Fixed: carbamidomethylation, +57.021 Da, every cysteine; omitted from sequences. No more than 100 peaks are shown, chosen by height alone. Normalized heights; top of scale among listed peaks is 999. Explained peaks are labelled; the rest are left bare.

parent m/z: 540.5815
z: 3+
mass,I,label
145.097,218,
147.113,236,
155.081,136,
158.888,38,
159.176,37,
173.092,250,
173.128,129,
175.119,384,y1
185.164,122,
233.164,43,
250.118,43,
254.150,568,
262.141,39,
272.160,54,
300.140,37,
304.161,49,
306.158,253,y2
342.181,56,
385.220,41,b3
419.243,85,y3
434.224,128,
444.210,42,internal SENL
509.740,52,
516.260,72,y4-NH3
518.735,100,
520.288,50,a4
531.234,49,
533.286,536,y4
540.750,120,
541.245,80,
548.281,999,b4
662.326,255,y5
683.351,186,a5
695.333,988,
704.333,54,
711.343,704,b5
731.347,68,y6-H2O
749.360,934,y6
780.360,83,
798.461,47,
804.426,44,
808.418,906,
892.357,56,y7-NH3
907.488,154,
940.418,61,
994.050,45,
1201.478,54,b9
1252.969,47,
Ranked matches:
1. ERVYYCSENLMR: high
Modifications: only the fixed ones; Calculated mass: 1618.7232 Da; Precursor mass error: -0.3 ppm; Bonds covered: 9 of 11; Source protein: 60S ribosome subunit biogenesis protein NIP7 homolog (C43E11.9, P91154); Protein positions: 42-53; Species: Caenorhabditis elegans; Order taken from the database: E1-V3

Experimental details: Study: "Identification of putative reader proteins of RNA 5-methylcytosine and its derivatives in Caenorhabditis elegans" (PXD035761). organism=Caenorhabditis elegans. The sample: material: whole worm lysate, RNA bait pulldown; time: gravid adult; medium: NGM plates with E. coli HB101. Digest: trypsin. The instrument in this experiment was Q Exactive. Peaks come from MaxQuant's processed lists, in which most multiply charged fragments are given as 1+.